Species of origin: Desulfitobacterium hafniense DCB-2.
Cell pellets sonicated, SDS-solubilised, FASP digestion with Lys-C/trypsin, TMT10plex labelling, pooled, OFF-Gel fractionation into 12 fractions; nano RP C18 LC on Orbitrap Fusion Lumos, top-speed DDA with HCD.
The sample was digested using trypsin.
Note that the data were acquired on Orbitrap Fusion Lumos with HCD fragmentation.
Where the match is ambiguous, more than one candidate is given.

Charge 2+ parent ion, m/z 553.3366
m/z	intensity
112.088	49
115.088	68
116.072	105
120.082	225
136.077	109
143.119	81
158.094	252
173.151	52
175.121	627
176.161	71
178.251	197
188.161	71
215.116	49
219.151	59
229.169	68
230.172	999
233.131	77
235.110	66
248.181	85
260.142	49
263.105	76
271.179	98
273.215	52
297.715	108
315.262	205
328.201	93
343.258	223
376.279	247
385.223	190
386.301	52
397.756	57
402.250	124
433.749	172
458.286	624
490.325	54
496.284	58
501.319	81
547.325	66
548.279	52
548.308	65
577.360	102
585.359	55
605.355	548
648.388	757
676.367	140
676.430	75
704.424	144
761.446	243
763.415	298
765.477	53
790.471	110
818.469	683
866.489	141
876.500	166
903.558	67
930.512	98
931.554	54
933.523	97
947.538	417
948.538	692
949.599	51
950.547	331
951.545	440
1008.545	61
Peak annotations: 175.12 y1 +R | 402.25 y4 +GGI | 501.32 y5 +V | 648.39 y6 +F | 763.42 y7 +D | 343.26 b1 +[TMT6plex]-I | 458.29 b2 +D | 605.36 b3 +F | 704.42 b4 +V | 761.45 b5 +G | 818.47 b6 +G | 931.55 b7 +I | 158.09 y1-NH3 | 271.18 y2-NH3 | 328.20 y3-NH3 | 385.22 y4-NH3 | 315.26 a1 | 577.36 a3 | 676.43 a4 | 790.47 a6 | 903.56 a7 | 235.11 internal DF-CO | 263.11 internal DF | 112.09 R-NH3 immonium | 120.08 F immonium | 230.17 whole tag
First choice: [TMT6plex]-IDFVGGIR
Chance of being right: 99%
Next best: none found
Molecular formula: C48[13C]4H85N12[15N]O13
Theoretical neutral mass: 1104.6494 Da
Precursor mass error: +8.3 ppm
Cleavages seen: 7 of 7
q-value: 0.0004
Residues whose order the peaks leave open: none